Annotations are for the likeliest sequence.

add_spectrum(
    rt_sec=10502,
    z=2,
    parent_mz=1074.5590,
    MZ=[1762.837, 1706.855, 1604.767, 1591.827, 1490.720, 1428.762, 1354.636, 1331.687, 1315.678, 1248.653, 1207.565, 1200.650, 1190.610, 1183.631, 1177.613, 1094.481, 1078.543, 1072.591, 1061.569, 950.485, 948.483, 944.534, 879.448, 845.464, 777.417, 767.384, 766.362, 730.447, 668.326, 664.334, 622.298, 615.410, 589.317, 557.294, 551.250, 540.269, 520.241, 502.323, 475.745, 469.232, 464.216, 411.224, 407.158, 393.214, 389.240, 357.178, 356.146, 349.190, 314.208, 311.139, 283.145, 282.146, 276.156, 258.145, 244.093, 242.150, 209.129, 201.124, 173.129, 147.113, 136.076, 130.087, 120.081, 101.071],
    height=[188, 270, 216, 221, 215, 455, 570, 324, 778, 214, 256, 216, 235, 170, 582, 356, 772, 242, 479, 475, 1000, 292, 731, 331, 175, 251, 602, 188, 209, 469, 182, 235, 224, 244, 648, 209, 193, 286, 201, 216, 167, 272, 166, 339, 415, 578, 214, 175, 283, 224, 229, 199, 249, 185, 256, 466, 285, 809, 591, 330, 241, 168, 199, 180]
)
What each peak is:
147.11	y1
276.16	y2
389.24	y3
502.32	y4
615.41	y5
845.46	y7
944.53	y8
1072.59	y9
1200.65	y10
1315.68	y11
1428.76	y12
1591.83	y13
1706.86	y14
201.12	b2
314.21	b3
557.29	b5
130.09	y1-NH3
258.15	y2-H2O
1183.63	y10-NH3
540.27	b5-NH3
173.13	a2
357.18	LQD internal
407.16	QDY internal
520.24	LQDY internal
101.07	imm(Q)
136.08	imm(Y)
Plausible peptides:
#1 SILQDYIDQQVDDLLLEK [very high, 99%]
Elemental formula: C95H154N22O34 | Theoretical neutral mass: 2147.0998 Da | Mass error: +1.7 ppm | Protein's organism: Gallus gallus | Measured neutral mass: 2147.103 Da | Order not fixed by the main ion series: S1-I2

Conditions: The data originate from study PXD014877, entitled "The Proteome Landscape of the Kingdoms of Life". The sample: organism: Gallus gallus; fraction: high-pH fraction 7. For digestion, trypsin was used. Spectra were acquired by HCD fragmentation; the instrument was Q Exactive.